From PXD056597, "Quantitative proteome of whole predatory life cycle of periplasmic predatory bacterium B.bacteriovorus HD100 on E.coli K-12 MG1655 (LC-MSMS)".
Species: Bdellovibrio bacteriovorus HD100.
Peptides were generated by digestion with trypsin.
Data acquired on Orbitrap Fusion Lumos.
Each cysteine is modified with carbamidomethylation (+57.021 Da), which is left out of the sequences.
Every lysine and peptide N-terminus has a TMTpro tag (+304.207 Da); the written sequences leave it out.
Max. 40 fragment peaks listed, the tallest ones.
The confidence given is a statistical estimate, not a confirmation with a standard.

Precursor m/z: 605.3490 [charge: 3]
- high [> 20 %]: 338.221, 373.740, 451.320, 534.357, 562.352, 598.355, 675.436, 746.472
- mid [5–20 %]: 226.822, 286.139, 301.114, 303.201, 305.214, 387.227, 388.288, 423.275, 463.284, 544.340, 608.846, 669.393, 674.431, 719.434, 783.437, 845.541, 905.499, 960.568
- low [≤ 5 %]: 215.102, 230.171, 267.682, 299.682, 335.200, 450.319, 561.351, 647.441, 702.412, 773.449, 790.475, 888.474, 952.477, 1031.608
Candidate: GTVIAVDANAM[+15.9949]K
Chance of being right: 99%
Not ruled out: n/a
Chemical formula: C66[13C]14H138N16[15N]4O24S | Calculated mass: 1813.0265 Da | Explained intensity: 80% | Backbone bonds with an ion: 10 of 11 | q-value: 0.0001 | From protein: Large ribosomal subunit protein uL24 (rplX, Q6MPB7) | Protein positions: 23-34 | Organism: Bdellovibrio bacteriovorus
Peak annotations:
int VD: 215.102
y2-CH4SO 2+: 267.682
int AVD: 286.139
y2 2+: 299.682
int DAN: 301.114
y3-CH4SO 2+: 303.201
intact tag: 305.214
y3 2+: 335.200
y1: 451.320
b2: 463.284
a3: 534.357
b3-H2O: 544.340
b3: 562.352
y2: 598.355
a4: 647.441
y3: 669.393
b4: 675.436
y4-CH4SO: 719.434
b5: 746.472
y4: 783.437
y5-CH4SO: 790.475
b6: 845.541
y6-CH4SO: 905.499
y6-NH3: 952.477
b7: 960.568
b8: 1031.608